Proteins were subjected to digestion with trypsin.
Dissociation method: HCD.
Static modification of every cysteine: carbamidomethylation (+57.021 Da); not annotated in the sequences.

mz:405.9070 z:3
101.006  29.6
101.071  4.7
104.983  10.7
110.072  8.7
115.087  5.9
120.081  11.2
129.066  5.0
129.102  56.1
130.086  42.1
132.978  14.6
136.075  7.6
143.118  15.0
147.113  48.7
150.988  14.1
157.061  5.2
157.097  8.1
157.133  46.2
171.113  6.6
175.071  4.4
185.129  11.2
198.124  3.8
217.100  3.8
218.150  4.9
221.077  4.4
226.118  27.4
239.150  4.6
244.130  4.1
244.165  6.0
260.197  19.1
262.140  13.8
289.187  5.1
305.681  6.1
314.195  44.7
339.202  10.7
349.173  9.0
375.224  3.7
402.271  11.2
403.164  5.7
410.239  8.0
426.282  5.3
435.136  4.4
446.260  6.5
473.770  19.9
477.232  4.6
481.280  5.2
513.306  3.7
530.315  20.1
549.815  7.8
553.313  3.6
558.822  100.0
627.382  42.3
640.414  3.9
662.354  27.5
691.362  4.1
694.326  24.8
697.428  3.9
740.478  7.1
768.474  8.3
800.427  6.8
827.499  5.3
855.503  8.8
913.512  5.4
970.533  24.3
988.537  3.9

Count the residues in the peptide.
The peptide is 12 residues long.

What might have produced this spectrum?
* VGIVRLTGASDK: confident

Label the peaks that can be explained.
[(129.102, "a2"), (130.086, "y1-NH3"), (147.113, "y1"), (157.097, "b2"), (244.130, "y2-H2O"), (262.140, "y2"), (349.173, "y3"), (426.282, "GIVR internal"), (473.770, "y9++"), (477.232, "y5"), (530.315, "y10++"), (549.815, "y11-H2O++"), (558.822, "y11++"), (691.362, "y7")]

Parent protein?
Gamma-butyrobetaine dioxygenase (BBOX1, O75936), residues 147 to 158.